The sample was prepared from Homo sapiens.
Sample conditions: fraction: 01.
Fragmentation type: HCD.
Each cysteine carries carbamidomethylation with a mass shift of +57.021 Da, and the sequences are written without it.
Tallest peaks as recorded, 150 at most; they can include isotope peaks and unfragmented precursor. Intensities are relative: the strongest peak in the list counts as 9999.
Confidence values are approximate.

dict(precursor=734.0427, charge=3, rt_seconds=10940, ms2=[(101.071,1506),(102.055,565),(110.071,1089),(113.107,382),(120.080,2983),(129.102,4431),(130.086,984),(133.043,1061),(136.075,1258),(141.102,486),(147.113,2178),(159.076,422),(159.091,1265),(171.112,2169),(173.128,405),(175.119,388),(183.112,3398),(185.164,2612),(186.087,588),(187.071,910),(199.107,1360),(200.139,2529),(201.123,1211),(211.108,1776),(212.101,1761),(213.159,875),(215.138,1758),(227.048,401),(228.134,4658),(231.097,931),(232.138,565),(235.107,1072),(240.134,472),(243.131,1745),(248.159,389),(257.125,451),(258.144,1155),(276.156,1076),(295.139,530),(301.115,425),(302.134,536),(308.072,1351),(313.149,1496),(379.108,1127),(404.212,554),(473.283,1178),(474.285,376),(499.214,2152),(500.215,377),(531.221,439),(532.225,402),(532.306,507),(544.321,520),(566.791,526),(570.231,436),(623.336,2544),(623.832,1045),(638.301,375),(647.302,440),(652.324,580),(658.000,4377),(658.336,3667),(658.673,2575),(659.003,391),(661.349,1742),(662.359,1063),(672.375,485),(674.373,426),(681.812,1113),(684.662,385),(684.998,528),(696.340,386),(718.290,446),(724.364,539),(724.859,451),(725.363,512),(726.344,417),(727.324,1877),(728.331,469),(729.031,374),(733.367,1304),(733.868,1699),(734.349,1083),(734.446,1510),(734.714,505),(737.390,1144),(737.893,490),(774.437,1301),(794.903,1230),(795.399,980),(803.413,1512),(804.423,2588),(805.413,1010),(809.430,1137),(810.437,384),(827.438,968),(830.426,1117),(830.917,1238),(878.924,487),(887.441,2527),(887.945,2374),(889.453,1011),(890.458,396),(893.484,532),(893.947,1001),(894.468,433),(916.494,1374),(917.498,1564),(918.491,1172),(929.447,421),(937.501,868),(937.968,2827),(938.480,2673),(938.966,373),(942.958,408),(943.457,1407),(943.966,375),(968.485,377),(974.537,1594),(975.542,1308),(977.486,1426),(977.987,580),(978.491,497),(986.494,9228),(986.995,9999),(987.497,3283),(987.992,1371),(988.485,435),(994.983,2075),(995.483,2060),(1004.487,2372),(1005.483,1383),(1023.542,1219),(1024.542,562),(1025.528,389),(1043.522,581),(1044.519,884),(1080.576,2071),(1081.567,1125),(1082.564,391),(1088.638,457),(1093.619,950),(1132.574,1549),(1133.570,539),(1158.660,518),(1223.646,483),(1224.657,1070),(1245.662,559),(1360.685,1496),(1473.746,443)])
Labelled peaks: 147.113: y1 | 276.156: y2 | 661.349: y6 | 774.437: y7 | 889.453: y8 | 1004.487: y9 | 1132.574: y10 | 566.791: y10^2+ | 1245.662: y11 | 623.336: y11^2+ | 1360.685: y12 | 1473.746: y13 | 737.390: y13^2+ | 794.903: y14^2+ | 830.426: y15^2+ | 887.441: y16^2+ | 937.968: y17^2+ | 986.494: y18^2+ | 658.000: y18^3+ | 1043.522: y19^2+ | 228.134: b2 | 726.344: b7 | 129.102: y1-H2O | 130.086: y1-NH3 | 258.144: y2-H2O | 878.924: y16-NH3^2+ | 929.447: y17-NH3^2+ | 977.486: y18-H2O^2+ | 211.108: b2-NH3 | 200.139: a2 | 295.139: int. NPT-H2O | 301.115: int. NAD | 313.149: int. NPT | 499.214: int. PTNAD | 102.055: E immonium | 500.215: int. PTNAD isotope | 658.336: y18^3+ isotope | 658.673: y18^3+ 2nd isotope | 659.003: y18^3+ 3rd isotope | 662.359: y6 isotope | 737.893: y13^2+ isotope | 795.399: y14^2+ isotope | 887.945: y16^2+ isotope | 890.458: y8 isotope | 977.987: y18-H2O^2+ isotope | 978.491: y18-H2O^2+ 2nd isotope | 986.995: y18^2+ isotope | 987.497: y18^2+ 2nd isotope | 987.992: y18^2+ 3rd isotope | 1005.483: y9 isotope | 1133.570: y10 isotope
Best hit: INPTNADIDLKDDLGNTLEK at M+1
Probability: 0.90
Modifications: none
Theoretical neutral mass: 2198.1067 Da
Intensity explained: 49%
Bond coverage: 16 of 19
Precursor neutral mass: 2199.106 Da (M+1 peak)
Likely also present: EGAQYLMQAAGLGR, charge 2, m/z 732.87; its peaks: 175.119: y1 | 187.071: b2 | 232.138: y2 | 473.283: y5 | 544.321: y6 | 672.375: y7 | 803.413: y8